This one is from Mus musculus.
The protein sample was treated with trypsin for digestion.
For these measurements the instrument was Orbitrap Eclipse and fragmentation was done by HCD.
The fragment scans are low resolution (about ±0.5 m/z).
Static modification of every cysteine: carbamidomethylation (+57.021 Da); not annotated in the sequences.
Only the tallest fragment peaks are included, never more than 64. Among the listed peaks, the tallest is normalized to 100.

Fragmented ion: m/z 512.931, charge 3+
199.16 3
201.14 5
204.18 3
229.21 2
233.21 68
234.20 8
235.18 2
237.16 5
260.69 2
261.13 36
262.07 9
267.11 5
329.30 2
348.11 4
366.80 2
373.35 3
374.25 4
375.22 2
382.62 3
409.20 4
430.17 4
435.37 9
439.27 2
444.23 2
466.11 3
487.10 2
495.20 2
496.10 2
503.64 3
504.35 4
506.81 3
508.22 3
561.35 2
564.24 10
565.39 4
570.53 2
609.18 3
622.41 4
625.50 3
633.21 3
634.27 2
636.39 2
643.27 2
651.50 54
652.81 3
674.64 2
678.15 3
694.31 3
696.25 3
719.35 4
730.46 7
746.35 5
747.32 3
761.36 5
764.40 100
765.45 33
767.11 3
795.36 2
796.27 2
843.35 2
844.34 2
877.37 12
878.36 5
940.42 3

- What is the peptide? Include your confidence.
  {"HGPSSVEIGHELFK": "90%"}

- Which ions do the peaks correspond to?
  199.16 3 ?
201.14 5 ?
204.18 3 ?
229.21 2 ?
233.21 68 ?
234.20 8 ?
235.18 2 ?
237.16 5 ?
260.69 2 ?
261.13 36 ?
262.07 9 ?
267.11 5 ?
329.30 2 ?
348.11 4 ?
366.80 2 ?
373.35 3 ?
374.25 4 ?
375.22 2 ?
382.62 3 ?
409.20 4 ?
430.17 4 ?
435.37 9 ?
439.27 2 ?
444.23 2 ?
466.11 3 b_5
487.10 2 ?
495.20 2 ?
496.10 2 ?
503.64 3 ?
504.35 4 ?
506.81 3 ?
508.22 3 ?
561.35 2 ?
564.24 10 ?
565.39 4 ?
570.53 2 ?
609.18 3 ?
622.41 4 b_12²⁺
625.50 3 ?
633.21 3 ?
634.27 2 ?
636.39 2 ?
643.27 2 ?
651.50 54 ?
652.81 3 ?
674.64 2 ?
678.15 3 ?
694.31 3 b_7
696.25 3 ?
719.35 4 ?
730.46 7 y_6
746.35 5 ?
747.32 3 ?
761.36 5 ?
764.40 100 ?
765.45 33 ?
767.11 3 ?
795.36 2 ?
796.27 2 ?
843.35 2 ?
844.34 2 ?
877.37 12 ?
878.36 5 ?
940.42 3 ?

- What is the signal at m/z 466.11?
  Peak m/z 466.11 -> b_5: the first 5 residues (HGPSS), charge 1+.

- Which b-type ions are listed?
  b5, b7 and b12.

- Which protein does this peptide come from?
  Protein-lysine N-methyltransferase SMYD4 (Smyd4, Q8BTK5), residues 728 to 741.

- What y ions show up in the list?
  y6.